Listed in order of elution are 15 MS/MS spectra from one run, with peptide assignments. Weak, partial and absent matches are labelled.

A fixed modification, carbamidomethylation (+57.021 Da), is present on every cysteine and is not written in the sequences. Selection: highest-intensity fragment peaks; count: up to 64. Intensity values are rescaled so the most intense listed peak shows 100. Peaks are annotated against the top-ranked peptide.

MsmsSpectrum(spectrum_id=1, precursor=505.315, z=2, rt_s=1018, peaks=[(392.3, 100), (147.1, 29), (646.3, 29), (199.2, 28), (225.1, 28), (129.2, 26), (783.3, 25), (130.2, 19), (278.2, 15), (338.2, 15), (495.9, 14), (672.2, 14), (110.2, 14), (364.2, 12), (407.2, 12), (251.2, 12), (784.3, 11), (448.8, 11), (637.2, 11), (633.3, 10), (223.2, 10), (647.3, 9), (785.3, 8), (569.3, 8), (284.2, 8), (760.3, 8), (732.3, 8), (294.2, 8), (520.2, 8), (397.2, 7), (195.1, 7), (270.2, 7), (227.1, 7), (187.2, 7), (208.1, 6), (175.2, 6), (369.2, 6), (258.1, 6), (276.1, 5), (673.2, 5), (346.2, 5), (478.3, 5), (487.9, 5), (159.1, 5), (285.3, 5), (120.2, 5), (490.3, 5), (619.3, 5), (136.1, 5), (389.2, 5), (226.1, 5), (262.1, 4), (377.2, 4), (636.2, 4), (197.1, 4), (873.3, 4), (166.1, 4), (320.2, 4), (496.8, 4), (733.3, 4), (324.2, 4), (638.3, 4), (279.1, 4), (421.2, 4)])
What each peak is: 147.1 -> y1 +K | 278.2 -> y2 +M | 377.2 -> y3 +V | 490.3 -> y4 +L | 646.3 -> y6 +GV | 783.3 -> y7 +H | 392.3 -> y7^2 | 448.8 -> y8^2 +I | 227.1 -> b2 +LI | 364.2 -> b3 +H | 421.2 -> b4 +G | 520.2 -> b5 +V | 633.3 -> b6 +L | 732.3 -> b7 +V | 346.2 -> b3-H2O | 199.2 -> a2 | 110.2 -> H immonium | 647.3 -> y6 13C | 733.3 -> b7 13C | 784.3 -> y7 13C
Peptide call: LIHGVLVMK
ID confidence: secure

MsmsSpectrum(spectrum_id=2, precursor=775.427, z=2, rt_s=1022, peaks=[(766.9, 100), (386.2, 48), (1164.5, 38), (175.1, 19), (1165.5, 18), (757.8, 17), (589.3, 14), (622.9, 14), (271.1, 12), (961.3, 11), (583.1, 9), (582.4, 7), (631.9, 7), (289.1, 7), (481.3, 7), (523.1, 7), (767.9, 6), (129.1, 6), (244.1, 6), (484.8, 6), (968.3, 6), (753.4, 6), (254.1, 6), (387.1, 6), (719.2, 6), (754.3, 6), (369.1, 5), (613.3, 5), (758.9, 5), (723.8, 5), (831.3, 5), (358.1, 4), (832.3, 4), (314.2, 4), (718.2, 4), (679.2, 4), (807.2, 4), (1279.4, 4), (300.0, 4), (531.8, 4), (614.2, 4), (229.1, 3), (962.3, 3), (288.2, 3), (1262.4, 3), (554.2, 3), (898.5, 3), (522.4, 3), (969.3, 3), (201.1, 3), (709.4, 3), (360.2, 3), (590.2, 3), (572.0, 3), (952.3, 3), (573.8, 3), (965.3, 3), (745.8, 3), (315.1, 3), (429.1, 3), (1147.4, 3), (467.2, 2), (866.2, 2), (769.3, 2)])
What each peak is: 175.1 -> y1 +R | 288.2 -> y2 +I | 589.3 -> y5 +TLS | 831.3 -> y7 +LE | 484.8 -> y8^2 +H | 1164.5 -> y10 +PV | 583.1 -> y10^2 | 271.1 -> b2 +NR | 386.2 -> b3 +D | 582.4 -> b5 +PV | 719.2 -> b6 +H | 961.3 -> b8 +LE | 254.1 -> b2-NH3 | 369.1 -> b3-NH3 | 622.9 -> b11-H2O^2 | 554.2 -> a5 | 387.1 -> b3 13C | 590.2 -> y5 13C | 962.3 -> b8 13C | 1165.5 -> y10 13C
Peptide call: NRDPVHLETLSIR
ID confidence: secure

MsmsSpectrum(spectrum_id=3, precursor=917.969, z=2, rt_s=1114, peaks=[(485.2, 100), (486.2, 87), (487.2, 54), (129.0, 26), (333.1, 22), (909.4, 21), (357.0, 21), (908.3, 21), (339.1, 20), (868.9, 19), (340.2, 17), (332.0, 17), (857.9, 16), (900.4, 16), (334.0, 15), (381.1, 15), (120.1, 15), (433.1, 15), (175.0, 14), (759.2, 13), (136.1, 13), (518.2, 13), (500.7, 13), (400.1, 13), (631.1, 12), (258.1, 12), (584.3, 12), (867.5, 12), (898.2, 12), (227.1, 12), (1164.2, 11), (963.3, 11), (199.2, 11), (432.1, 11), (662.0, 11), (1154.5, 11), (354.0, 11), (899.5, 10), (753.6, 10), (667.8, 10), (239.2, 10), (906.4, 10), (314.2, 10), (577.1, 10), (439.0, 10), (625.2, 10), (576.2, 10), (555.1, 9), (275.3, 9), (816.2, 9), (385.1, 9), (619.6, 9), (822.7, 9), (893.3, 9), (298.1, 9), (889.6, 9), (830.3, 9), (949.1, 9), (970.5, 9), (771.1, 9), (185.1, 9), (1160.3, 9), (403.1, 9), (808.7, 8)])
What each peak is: 332.0 -> y3 +GQK | 403.1 -> y4 +A | 518.2 -> y5 +D | 631.1 -> y6 +I | 759.2 -> y7 +Q | 1164.2 -> y10 +NQY | 227.1 -> b2 +LL | 584.3 -> b7 | 129.0 -> y1-H2O | 385.1 -> y4-H2O | 381.1 -> b4-H2O | 199.2 -> a2
Peptide call: LLTAAGGSNQYQIDAGQK
ID confidence: probable

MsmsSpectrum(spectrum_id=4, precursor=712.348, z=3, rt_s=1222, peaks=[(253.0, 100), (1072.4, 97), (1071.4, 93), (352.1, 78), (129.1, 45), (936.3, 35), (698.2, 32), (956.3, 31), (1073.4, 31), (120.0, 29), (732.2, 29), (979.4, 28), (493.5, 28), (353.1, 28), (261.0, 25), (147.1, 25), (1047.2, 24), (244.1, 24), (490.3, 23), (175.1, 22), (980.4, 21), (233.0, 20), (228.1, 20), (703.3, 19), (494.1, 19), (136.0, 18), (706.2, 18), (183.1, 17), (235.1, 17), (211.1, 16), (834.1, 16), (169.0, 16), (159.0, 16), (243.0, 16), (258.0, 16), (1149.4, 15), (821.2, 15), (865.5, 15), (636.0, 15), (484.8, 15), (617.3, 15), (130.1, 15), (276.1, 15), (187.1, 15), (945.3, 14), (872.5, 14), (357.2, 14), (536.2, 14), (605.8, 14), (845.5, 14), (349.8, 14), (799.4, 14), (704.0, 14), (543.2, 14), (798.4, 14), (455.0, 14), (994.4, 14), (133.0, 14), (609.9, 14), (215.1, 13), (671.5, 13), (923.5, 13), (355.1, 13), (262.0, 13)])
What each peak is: 147.1 -> y1 +K | 244.1 -> y2 +P | 187.1 -> y3^2 +E | 698.2 -> y6 +PVE | 349.8 -> y6^2 | 979.4 -> y9 +PLA | 490.3 -> y9^2 | 1149.4 -> y11 +VA | 923.5 -> y17^2 | 129.1 -> y1-H2O | 355.1 -> y3-H2O | 133.0 -> a1 | 980.4 -> y9 13C
Peptide call: CESNMHVQVAPLAPVEEPK
ID confidence: probable

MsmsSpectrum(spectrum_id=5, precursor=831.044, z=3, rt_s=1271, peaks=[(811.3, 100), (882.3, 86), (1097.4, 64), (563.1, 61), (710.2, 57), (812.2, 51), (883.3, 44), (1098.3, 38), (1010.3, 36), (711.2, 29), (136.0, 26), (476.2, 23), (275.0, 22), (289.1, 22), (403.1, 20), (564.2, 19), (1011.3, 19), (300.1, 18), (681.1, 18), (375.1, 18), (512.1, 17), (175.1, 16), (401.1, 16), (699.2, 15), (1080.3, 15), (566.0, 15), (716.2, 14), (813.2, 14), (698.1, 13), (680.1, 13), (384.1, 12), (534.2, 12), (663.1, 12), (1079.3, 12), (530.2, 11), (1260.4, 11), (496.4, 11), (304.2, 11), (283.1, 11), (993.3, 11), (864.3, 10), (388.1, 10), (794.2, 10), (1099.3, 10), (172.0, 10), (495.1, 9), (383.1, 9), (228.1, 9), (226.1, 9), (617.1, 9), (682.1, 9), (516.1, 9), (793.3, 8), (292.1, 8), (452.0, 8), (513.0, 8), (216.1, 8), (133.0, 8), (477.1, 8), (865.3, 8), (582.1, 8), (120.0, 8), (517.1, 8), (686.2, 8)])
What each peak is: 175.1 -> y1 +R | 304.2 -> y2 +E | 375.1 -> y3 +A | 476.2 -> y4 +T | 563.1 -> y5 +S | 710.2 -> y6 +F | 811.3 -> y7 +T | 882.3 -> y8 +A | 1010.3 -> y9 +Q | 1097.4 -> y10 +S | 1260.4 -> y11 +Y | 172.0 -> b2 +GN | 300.1 -> b3 +Q | 401.1 -> b4 +T | 530.2 -> b5 +E | 617.1 -> b6 +S | 716.2 -> b7 +V | 793.3 -> y7-H2O | 794.2 -> y7-NH3 | 864.3 -> y8-H2O | 993.3 -> y9-NH3 | 1079.3 -> y10-H2O | 1080.3 -> y10-NH3 | 383.1 -> b4-H2O | 384.1 -> b4-NH3 | 512.1 -> b5-H2O | 699.2 -> b7-NH3 | 698.1 -> b7-H2O or b12^2 | 120.0 -> F immonium | 136.0 -> Y immonium | 477.1 -> y4 13C | 564.2 -> y5 13C | 711.2 -> y6 13C | 812.2 -> y7 13C | 883.3 -> y8 13C | 1011.3 -> y9 13C | 1098.3 -> y10 13C
Peptide call: GNQTESVINCQYSQATFSTAER
ID confidence: secure

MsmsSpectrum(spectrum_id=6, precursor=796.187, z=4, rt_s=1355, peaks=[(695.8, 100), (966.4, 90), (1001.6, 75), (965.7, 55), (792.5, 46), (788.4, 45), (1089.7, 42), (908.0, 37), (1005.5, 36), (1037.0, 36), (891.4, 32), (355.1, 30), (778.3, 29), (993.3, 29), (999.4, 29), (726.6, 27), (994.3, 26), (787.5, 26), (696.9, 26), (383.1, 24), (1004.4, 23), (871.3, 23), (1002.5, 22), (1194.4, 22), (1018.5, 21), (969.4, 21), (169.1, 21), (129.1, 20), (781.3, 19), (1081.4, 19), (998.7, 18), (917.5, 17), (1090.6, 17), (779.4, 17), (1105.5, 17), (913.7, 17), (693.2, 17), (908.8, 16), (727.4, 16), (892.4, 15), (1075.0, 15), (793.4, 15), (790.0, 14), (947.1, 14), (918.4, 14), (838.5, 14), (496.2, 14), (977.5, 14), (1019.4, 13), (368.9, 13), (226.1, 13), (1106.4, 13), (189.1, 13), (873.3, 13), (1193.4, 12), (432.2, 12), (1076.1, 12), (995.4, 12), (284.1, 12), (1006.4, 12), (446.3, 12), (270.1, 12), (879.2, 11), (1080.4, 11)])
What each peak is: 781.3 -> y7 | 792.5 -> y14^2 | 1005.5 -> y19^2 | 1089.7 -> y21^2 +PA | 778.3 -> b7 | 891.4 -> b8 +I | 446.3 -> b8^2 | 1004.4 -> b9 +I | 129.1 -> y1-H2O | 871.3 -> y16^2 or b25^3 | 779.4 -> b7 13C | 892.4 -> b8 13C
Peptide call: TIGHQQLIIPAGPNSAPPQHMVIPLHTSVK
ID confidence: probable

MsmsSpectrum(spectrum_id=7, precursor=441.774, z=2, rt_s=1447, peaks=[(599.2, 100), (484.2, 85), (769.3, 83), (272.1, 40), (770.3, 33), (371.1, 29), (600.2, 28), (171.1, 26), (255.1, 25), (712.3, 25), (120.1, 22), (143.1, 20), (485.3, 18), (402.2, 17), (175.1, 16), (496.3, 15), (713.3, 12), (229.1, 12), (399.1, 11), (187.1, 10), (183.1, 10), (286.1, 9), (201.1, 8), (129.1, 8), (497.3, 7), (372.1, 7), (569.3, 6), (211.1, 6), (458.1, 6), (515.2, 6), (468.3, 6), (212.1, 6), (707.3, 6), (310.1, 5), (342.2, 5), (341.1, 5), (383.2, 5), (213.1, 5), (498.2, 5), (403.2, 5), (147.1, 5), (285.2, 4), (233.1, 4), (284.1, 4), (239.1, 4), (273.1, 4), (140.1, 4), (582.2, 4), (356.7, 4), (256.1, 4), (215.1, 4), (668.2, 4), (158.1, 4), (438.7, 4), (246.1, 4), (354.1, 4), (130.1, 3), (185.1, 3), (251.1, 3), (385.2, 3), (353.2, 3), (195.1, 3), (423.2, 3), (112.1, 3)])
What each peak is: 175.1 -> y1 +R | 272.1 -> y2 +P | 371.1 -> y3 +V | 484.2 -> y4 +L | 599.2 -> y5 +D | 712.3 -> y6 +L | 356.7 -> y6^2 | 769.3 -> y7 +G | 385.2 -> y7^2 | 171.1 -> b2 +LG | 284.1 -> b3 +L | 399.1 -> b4 +D | 158.1 -> y1-NH3 | 255.1 -> y2-NH3 | 353.2 -> y3-H2O | 354.1 -> y3-NH3 | 582.2 -> y5-NH3 | 143.1 -> a2 | 372.1 -> y3 13C | 485.3 -> y4 13C | 600.2 -> y5 13C | 713.3 -> y6 13C | 770.3 -> y7 13C
Peptide call: LGLDLVPR
ID confidence: secure

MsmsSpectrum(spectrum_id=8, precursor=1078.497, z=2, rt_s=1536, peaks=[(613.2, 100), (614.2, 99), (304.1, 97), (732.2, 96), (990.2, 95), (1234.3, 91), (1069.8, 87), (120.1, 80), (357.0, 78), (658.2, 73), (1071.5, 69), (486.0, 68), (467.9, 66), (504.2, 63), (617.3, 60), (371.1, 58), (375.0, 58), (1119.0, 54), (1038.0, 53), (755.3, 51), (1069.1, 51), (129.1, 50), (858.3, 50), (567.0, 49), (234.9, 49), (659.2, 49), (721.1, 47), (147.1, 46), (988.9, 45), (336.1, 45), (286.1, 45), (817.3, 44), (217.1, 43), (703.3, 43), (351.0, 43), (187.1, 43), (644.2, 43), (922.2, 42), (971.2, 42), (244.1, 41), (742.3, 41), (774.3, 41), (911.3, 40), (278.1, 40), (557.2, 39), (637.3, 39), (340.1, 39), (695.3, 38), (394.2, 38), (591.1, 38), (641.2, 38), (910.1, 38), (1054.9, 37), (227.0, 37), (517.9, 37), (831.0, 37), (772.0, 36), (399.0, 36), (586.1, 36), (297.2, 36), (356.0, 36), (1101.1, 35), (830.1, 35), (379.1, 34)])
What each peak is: 375.0 -> y3 +EAR | 617.3 -> y5 +EI | 732.2 -> y6 +D | 990.2 -> y8 +EE | 1234.3 -> y10 +DE | 234.9 -> b2 +FS | 922.2 -> b9 | 1069.1 -> prec-H2O^2
Peptide call: FSSVTVSTIDEEEDEIEAR
ID confidence: probable

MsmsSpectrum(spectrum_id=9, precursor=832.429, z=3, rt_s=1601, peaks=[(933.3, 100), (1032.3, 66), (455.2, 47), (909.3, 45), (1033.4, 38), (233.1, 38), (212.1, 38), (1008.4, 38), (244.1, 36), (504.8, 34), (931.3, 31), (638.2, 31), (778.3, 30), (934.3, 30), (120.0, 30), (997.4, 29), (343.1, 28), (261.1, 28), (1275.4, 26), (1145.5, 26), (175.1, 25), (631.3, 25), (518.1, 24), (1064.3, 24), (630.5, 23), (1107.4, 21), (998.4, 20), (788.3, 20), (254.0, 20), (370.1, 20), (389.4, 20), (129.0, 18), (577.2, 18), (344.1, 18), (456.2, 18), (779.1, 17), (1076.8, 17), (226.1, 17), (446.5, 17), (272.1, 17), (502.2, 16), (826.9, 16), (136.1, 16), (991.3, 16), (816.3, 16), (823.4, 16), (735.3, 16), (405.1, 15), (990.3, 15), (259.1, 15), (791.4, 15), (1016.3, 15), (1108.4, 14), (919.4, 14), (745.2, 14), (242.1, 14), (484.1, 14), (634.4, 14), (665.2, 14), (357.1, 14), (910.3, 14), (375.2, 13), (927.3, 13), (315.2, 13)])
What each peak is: 175.1 -> y1 +R | 577.2 -> y5 | 735.3 -> y7 +TG | 933.3 -> y9 +PT | 1064.3 -> y10 +M | 1275.4 -> y12 +PN | 638.2 -> y12^2 | 1076.8 -> y20^2 | 242.1 -> b2 +QL | 343.1 -> b3 +T | 665.2 -> b6 +HNA | 778.3 -> b7 +I | 909.3 -> b8 +M | 455.2 -> b8^2 | 504.8 -> b9^2 +V | 1107.4 -> b10 +V | 931.3 -> b17^2 | 990.3 -> b9-H2O | 991.3 -> b9-NH3 | 1008.4 -> b9 or y19^2 | 779.1 -> b7 13C | 910.3 -> b8 13C | 934.3 -> y9 13C | 1108.4 -> b10 13C
Peptide call: QLTHNAIMVVLPNMPTTGTVSDR
ID confidence: secure

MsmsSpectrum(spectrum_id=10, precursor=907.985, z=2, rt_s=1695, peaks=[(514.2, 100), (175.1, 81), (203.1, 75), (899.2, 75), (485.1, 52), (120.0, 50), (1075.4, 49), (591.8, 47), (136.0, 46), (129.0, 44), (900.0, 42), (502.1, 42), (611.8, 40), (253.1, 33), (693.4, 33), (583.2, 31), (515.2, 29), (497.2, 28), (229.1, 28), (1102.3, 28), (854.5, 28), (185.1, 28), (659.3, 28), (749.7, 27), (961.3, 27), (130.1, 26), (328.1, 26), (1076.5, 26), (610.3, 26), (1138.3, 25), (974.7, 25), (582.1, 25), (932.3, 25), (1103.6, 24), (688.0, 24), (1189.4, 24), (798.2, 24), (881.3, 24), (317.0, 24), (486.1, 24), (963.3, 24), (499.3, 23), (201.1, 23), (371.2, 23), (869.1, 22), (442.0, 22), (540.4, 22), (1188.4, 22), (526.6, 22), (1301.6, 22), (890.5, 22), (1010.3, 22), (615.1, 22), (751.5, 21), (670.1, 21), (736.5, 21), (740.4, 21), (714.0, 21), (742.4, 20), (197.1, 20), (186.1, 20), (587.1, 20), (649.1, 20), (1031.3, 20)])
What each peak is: 175.1 -> y1 +R | 502.1 -> y4 +PMV | 961.3 -> y8 | 1075.4 -> y9 +N | 1188.4 -> y10 +I | 1301.6 -> y11 +L | 514.2 -> b4 | 740.4 -> b6 +LI | 854.5 -> b7 +N | 253.1 -> b2-NH3 | 497.2 -> b4-NH3 | 610.3 -> b5-NH3 | 371.2 -> a3 | 899.2 -> prec-H2O^2 | 515.2 -> b4 13C | 1076.5 -> y9 13C
Peptide call: LREDLINMLSQPMVR
ID confidence: probable

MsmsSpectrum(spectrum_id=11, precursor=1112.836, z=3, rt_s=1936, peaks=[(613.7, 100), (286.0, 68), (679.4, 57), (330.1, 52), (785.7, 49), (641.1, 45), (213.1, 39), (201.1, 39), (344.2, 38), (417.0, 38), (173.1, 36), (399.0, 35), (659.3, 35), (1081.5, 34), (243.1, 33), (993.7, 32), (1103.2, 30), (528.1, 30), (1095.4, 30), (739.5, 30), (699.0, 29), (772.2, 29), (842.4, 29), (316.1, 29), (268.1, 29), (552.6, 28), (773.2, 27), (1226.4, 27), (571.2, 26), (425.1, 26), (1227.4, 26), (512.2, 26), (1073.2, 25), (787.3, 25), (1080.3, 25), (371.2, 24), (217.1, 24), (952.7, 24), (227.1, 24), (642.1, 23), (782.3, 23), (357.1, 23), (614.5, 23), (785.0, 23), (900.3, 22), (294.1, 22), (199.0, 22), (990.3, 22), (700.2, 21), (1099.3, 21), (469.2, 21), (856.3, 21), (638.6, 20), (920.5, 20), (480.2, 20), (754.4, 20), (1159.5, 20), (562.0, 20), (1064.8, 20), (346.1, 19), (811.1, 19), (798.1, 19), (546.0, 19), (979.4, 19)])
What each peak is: 371.2 -> y3 +SHK | 571.2 -> y5 +LS | 900.3 -> y8 +AEE | 1226.4 -> y11 +PND | 613.7 -> y11^2 | 679.4 -> y12^2 +M | 993.7 -> y18^2 | 217.1 -> b2 +DT | 417.0 -> b4 +SL | 546.0 -> b5 +E | 659.3 -> b6 +L | 772.2 -> b7 +L | 990.3 -> b18^2 | 199.0 -> b2-H2O | 399.0 -> b4-H2O | 528.1 -> b5-H2O | 641.1 -> b6-H2O | 1095.4 -> b20-H2O^2 | 286.0 -> b3-H2O or y5^2 | 642.1 -> b6-H2O 13C | 1227.4 -> y11 13C
Peptide call: DTSLELLSEAEYSSELPDMPNDAEELSSHK
ID confidence: probable

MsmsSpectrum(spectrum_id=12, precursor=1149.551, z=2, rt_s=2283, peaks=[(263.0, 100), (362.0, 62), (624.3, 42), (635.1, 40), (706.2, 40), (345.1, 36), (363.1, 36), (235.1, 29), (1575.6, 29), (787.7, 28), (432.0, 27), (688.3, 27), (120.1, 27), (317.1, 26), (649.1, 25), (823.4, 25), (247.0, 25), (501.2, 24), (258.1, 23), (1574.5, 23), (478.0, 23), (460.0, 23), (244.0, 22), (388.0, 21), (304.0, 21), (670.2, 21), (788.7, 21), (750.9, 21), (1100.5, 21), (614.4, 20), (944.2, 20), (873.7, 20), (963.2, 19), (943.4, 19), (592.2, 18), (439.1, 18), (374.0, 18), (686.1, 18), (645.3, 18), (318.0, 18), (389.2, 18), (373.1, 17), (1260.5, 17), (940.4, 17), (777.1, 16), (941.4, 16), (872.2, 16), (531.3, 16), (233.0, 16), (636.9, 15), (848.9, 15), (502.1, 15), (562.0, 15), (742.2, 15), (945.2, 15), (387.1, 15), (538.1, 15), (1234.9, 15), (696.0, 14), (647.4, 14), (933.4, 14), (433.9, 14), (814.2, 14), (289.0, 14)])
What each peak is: 289.0 -> y3 +AAK | 624.3 -> y6 +SFT | 872.2 -> y8 +TF | 943.4 -> y9 +A | 1574.5 -> y15 | 823.4 -> y16^2 +A | 263.0 -> b2 +DF | 362.0 -> b3 +V | 373.1 -> y4-NH3 | 635.1 -> b6-H2O | 706.2 -> b7-H2O | 235.1 -> a2 | 538.1 -> a5 | 120.1 -> F immonium
Peptide call: DFVFGSAPAFGQMATFSFTAAK
ID confidence: probable

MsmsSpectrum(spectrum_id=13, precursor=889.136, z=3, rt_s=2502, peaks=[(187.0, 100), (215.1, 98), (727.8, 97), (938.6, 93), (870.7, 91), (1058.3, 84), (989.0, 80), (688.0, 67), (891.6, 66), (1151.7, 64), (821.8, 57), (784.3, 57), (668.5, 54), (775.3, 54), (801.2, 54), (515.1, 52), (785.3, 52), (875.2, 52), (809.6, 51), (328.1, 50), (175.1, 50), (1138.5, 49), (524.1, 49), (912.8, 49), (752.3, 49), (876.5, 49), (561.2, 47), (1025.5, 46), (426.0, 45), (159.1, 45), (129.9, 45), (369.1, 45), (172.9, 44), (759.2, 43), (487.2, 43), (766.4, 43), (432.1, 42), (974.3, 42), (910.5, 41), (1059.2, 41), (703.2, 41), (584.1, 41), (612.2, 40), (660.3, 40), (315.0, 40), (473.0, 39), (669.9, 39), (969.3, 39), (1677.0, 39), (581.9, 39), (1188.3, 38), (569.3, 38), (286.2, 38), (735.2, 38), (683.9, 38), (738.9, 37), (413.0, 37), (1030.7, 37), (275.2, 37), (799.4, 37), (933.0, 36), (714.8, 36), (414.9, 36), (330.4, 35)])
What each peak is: -
Peptide call: not identified

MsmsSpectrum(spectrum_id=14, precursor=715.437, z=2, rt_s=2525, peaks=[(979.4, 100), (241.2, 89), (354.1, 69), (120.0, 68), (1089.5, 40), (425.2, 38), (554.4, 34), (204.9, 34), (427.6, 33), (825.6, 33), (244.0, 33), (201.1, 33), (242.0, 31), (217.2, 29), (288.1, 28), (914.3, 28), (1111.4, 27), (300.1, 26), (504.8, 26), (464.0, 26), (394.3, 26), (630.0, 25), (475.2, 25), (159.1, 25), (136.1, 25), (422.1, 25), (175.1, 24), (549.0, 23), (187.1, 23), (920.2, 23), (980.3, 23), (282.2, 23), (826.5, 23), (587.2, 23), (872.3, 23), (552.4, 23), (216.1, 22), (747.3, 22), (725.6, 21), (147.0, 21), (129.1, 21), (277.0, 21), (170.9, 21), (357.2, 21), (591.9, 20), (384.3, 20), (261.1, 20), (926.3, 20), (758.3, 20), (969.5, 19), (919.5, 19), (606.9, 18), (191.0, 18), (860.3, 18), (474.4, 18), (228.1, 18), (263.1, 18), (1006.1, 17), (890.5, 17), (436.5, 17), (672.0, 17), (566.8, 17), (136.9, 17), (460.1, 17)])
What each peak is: -
Peptide call: unknown

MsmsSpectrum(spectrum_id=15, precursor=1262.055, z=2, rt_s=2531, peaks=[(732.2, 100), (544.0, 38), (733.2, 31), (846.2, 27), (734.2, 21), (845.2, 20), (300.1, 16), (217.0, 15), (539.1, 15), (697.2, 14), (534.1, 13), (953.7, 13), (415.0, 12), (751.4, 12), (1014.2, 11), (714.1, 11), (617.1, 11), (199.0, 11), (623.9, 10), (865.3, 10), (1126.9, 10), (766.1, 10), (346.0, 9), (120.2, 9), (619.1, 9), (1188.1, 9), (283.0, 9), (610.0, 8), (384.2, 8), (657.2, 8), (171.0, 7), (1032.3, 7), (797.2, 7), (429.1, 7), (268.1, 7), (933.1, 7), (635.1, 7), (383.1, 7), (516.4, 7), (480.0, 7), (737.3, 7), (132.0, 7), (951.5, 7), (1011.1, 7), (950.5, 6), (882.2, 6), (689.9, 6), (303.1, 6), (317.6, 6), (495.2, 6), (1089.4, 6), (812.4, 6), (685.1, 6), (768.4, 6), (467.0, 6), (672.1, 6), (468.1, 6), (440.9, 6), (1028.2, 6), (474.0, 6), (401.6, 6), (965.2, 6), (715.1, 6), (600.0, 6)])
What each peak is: 132.0 -> y1 +L | 534.1 -> y5 | 635.1 -> y6 +T | 732.2 -> y7 +P | 845.2 -> y8 +L | 539.1 -> b4 | 697.2 -> b6 +AS | 768.4 -> b7 +A | 171.0 -> y2-H2O | 300.1 -> y3-H2O | 429.1 -> y4-H2O | 617.1 -> y6-H2O | 120.2 -> F immonium | 733.2 -> y7 13C
Peptide call: YMMLASACTNMAFWLPTSEEGL
ID confidence: probable

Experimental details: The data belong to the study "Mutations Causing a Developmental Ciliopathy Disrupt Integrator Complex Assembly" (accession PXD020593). Organisms in this study: Drosophila melanogaster and Homo sapiens. The study identifies INTS13 germline variants in families with an oral-facial-digital ciliopathy and tests how they affect Integrator complex assembly. These runs are affinity pull-downs from nuclear extracts of S2 cells expressing tagged wild-type INTS13, the two patient-derived INTS13 variants, or INTS15, compared with control pull-downs, to identify co-purifying Integrator subunits. Recorded for this sample: strain: S2. For digestion, trypsin was used. Measured on Orbitrap Fusion. Expect fragment mass errors of up to 0.5 m/z.